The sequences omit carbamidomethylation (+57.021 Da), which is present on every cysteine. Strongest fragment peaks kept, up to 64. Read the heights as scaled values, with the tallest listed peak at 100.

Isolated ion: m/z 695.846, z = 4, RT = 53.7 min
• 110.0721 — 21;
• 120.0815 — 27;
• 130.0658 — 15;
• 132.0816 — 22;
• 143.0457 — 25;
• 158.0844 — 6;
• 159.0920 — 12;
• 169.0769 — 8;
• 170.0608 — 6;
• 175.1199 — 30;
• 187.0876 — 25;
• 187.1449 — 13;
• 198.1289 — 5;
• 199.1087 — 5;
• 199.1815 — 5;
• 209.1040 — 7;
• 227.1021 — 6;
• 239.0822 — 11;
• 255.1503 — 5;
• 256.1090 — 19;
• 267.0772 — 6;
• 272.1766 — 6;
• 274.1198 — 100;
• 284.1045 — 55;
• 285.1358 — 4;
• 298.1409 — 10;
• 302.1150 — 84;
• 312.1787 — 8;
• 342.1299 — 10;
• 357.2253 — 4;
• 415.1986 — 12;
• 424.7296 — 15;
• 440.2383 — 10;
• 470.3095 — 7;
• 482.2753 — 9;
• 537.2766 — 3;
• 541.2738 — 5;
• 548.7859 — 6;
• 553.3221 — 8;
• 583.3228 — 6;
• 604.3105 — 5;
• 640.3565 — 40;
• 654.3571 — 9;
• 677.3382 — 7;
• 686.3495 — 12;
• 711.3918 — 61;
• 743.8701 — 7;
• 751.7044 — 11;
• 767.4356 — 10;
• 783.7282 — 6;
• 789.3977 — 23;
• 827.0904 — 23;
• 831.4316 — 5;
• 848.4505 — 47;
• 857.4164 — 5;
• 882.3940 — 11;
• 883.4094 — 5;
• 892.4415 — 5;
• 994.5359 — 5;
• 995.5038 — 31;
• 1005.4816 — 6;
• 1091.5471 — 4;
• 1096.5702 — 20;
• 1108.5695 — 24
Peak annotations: y1 (175.1199); y2 (312.1787); y3 (440.2383); y4 (553.3221); y5 (640.3565); y6 (711.3918); y7 (848.4505); y7^2 (424.7296); y9 (1096.5702); y9^2 (548.7859); y11^2 (686.3495); y12^2 (743.8701); y15^2 (892.4415); y17^2 (1005.4816); y19^3 (751.7044); y20^3 (789.3977); y21^3 (827.0904); b2 (302.1150); b3 (415.1986); y7-NH3 (831.4316); y10-NH3^2 (604.3105); b2-H2O (284.1045); a2 (274.1198); internal PE-CO (199.1087); internal HA (209.1040); internal PE (227.1021); internal FH (285.1358); internal PEA (298.1409); internal PED (342.1299); internal LSR (357.2253); internal LLSR (470.3095); immonium H (110.0721); immonium F (120.0815); immonium W (159.0920)
Rank 1: DWLLSRPEAPEDFQTFHASLQHR (prob. 99%)
Intensity explained: 69%
Cleavages seen: 15 of 22
Source protein: Archaemetzincin-1 (AMZ1, Q400G9)
Organism: Homo sapiens
Neutral mass: 2779.355 Da

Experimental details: The analysed material came from Homo sapiens. Fragmentation technique: HCD.